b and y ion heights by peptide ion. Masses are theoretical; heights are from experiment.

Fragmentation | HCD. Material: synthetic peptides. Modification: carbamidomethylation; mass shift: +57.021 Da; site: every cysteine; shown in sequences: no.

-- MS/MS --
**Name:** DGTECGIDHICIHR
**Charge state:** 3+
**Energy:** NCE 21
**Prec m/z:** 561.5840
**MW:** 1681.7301
| # | m/z (Th) | int | Annotation |
| ---: | ---: | ---: | ---: |
| 1 | 173.06 | 7 | b2 |
| 2 | 175.12 | 3 | y1 |
| 3 | 274.10 | 21 | b3 |
| 4 | 312.18 | 1 | y2 |
| 5 | 349.69 | 1 | y5^2+ |
| 6 | 403.15 | 7 | b4 |
| 7 | 418.22 | 5 | y6^2+ |
| 8 | 425.26 | 1 | y3 |
| 9 | 475.73 | 11 | y7^2+ |
| 10 | 532.28 | 6 | y8^2+ |
| 11 | 560.79 | 64 | y9^2+ |
| 12 | 563.18 | 5 | b5 |
| 13 | 585.29 | 5 | y4 |
| 14 | 640.80 | 100 | y10^2+ |
| 15 | 698.38 | 1 | y5 |
| 16 | 705.32 | 77 | y11^2+ |
| 17 | 755.85 | 19 | y12^2+ |
| 18 | 784.36 | 2 | y13^2+ |

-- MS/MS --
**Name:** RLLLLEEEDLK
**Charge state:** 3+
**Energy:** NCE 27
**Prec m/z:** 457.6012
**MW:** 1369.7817
| # | m/z (Th) | int | Annotation |
| ---: | ---: | ---: | ---: |
| 1 | 147.11 | 9 | y1 |
| 2 | 260.20 | 20 | y2 |
| 3 | 270.19 | 3 | b2 |
| 4 | 375.22 | 8 | y3 |
| 5 | 383.28 | 30 | b3 |
| 6 | 438.22 | 3 | y7^2+ |
| 7 | 496.36 | 100 | b4 |
| 8 | 504.27 | 12 | y4 |
| 9 | 609.44 | 31 | b5 |
| 10 | 633.31 | 30 | y5 |
| 11 | 738.49 | 7 | b6 |
| 12 | 762.35 | 44 | y6 |
| 13 | 875.44 | 10 | y7 |

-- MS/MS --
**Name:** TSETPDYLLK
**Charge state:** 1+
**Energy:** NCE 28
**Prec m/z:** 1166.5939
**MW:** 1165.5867
| # | m/z (Th) | int | Annotation |
| ---: | ---: | ---: | ---: |
| 1 | 147.11 | 4 | y1 |
| 2 | 260.20 | 4 | y2 |
| 3 | 318.13 | 5 | b3 |
| 4 | 373.28 | 12 | y3 |
| 5 | 419.18 | 12 | b4 |
| 6 | 536.34 | 48 | y4 |
| 7 | 748.42 | 100 | y6 |
| 8 | 794.32 | 24 | b7 |
| 9 | 849.47 | 28 | y7 |
| 10 | 907.40 | 35 | b8 |
| 11 | 1020.49 | 20 | b9 |

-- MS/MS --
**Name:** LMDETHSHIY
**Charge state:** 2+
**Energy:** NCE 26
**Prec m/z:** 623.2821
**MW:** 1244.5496
| # | m/z (Th) | int | Annotation |
| ---: | ---: | ---: | ---: |
| 1 | 182.08 | 62 | y1 |
| 2 | 245.13 | 17 | b2 |
| 3 | 295.17 | 21 | y2 |
| 4 | 360.16 | 12 | b3 |
| 5 | 432.22 | 8 | y3 |
| 6 | 476.20 | 71 | b8^2+ |
| 7 | 501.22 | 33 | y8^2+ |
| 8 | 519.26 | 25 | y4 |
| 9 | 532.75 | 83 | b9^2+ |
| 10 | 566.74 | 50 | y9^2+ |
| 11 | 656.32 | 17 | y5 |
| 12 | 727.31 | 8 | b6 |
| 13 | 757.36 | 17 | y6 |
| 14 | 886.41 | 17 | y7 |
| 15 | 951.40 | 62 | b8 |
| 16 | 1001.43 | 100 | y8 |
| 17 | 1132.47 | 12 | y9 |

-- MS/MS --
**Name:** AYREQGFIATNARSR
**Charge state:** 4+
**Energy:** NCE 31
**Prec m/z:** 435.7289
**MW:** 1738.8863
| # | m/z (Th) | int | Annotation |
| ---: | ---: | ---: | ---: |
| 1 | 175.12 | 3 | y1 |
| 2 | 235.11 | 1 | b2 |
| 3 | 262.15 | 2 | y2 |
| 4 | 302.17 | 2 | y5^2+ |
| 5 | 352.69 | 14 | y6^2+ |
| 6 | 388.21 | 100 | y7^2+ |
| 7 | 391.21 | 3 | b3 |
| 8 | 444.75 | 83 | y8^2+ |
| 9 | 502.60 | 25 | y13^3+ |
| 10 | 518.29 | 14 | y9^2+ |
| 11 | 520.25 | 3 | b4 |
| 12 | 546.80 | 20 | y10^2+ |
| 13 | 556.96 | 32 | y14^3+ |
| 14 | 603.33 | 1 | y5 |
| 15 | 648.31 | 3 | b5 |
| 16 | 675.35 | 2 | y12^2+ |
| 17 | 704.38 | 2 | y6 |
| 18 | 705.33 | 14 | b6 |
| 19 | 775.42 | 2 | y7 |
| 20 | 852.40 | 7 | b7 |

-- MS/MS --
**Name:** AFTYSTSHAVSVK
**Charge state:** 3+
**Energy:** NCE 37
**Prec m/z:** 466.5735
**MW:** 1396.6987
| # | m/z (Th) | int | Annotation |
| ---: | ---: | ---: | ---: |
| 1 | 147.11 | 100 | y1 |
| 2 | 219.11 | 76 | b2 |
| 3 | 246.18 | 24 | y2 |
| 4 | 320.16 | 9 | b3 |
| 5 | 320.69 | 27 | y6^2+ |
| 6 | 333.21 | 49 | y3 |
| 7 | 364.21 | 22 | y7^2+ |
| 8 | 414.73 | 17 | y8^2+ |
| 9 | 432.28 | 40 | y4 |
| 10 | 448.20 | 5 | b8^2+ |
| 11 | 458.25 | 50 | y9^2+ |
| 12 | 503.32 | 71 | y5 |
| 13 | 539.78 | 13 | y10^2+ |
| 14 | 590.30 | 3 | y11^2+ |
| 15 | 640.38 | 41 | y6 |
| 16 | 671.30 | 8 | b6 |
| 17 | 727.41 | 48 | y7 |
| 18 | 828.46 | 33 | y8 |
| 19 | 915.49 | 89 | y9 |
| 20 | 1078.55 | 7 | y10 |

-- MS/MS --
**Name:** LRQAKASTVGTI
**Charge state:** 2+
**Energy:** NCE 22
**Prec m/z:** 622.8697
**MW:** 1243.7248
| # | m/z (Th) | int | Annotation |
| ---: | ---: | ---: | ---: |
| 1 | 233.15 | 11 | y2 |
| 2 | 270.19 | 12 | b2 |
| 3 | 290.17 | 8 | y3 |
| 4 | 389.24 | 8 | y4 |
| 5 | 469.29 | 34 | b4 |
| 6 | 478.29 | 72 | b9^2+ |
| 7 | 506.80 | 35 | b10^2+ |
| 8 | 557.32 | 100 | b11^2+ |
| 9 | 566.33 | 45 | y11^2+ |
| 10 | 577.32 | 12 | y6 |
| 11 | 597.38 | 23 | b5 |
| 12 | 648.36 | 15 | y7 |
| 13 | 668.42 | 18 | b6 |
| 14 | 755.45 | 9 | b7 |
| 15 | 856.50 | 13 | b8 |
| 16 | 955.57 | 10 | b9 |

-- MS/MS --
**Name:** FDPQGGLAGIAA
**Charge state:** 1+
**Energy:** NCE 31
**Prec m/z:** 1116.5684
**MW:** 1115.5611
| # | m/z (Th) | int | Annotation |
| ---: | ---: | ---: | ---: |
| 1 | 161.09 | 7 | y2 |
| 2 | 263.10 | 7 | b2 |
| 3 | 402.23 | 6 | y5 |
| 4 | 488.21 | 9 | b4 |
| 5 | 545.24 | 17 | b5 |
| 6 | 602.26 | 28 | b6 |
| 7 | 715.34 | 100 | b7 |
| 8 | 786.38 | 78 | b8 |
| 9 | 843.40 | 94 | b9 |
| 10 | 854.47 | 70 | y10 |
| 11 | 956.48 | 60 | b10 |
| 12 | 1027.52 | 20 | b11 |